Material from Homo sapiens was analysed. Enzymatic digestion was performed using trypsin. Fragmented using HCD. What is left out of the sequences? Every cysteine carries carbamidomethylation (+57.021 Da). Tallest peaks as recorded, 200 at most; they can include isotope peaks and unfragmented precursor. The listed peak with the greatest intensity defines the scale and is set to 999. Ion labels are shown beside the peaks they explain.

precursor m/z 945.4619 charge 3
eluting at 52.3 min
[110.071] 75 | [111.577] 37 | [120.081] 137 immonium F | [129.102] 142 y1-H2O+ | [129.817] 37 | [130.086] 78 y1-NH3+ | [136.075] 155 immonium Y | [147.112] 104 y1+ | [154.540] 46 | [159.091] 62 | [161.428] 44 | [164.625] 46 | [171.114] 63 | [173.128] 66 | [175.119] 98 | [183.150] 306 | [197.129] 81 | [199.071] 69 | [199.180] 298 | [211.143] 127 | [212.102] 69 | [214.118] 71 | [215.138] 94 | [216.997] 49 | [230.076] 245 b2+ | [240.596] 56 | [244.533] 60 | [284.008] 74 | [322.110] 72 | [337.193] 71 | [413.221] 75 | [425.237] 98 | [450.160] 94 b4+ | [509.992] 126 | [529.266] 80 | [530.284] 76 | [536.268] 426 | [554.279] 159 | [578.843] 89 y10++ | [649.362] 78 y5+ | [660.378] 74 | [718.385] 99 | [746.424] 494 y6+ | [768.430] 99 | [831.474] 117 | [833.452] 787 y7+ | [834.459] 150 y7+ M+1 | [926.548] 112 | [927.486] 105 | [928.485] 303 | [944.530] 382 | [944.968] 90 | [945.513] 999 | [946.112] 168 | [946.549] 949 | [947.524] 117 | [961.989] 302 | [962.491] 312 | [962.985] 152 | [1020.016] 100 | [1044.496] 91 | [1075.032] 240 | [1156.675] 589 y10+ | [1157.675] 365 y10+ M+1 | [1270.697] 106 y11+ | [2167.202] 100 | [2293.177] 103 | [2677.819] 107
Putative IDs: {"DNYGLNQDLESESVNPILSPNQFLK": "90%"}
Modified residues: none; Molecular formula: C124H192N32O44; Mass error: -4.6 ppm; Precursor neutral mass: 2833.364 Da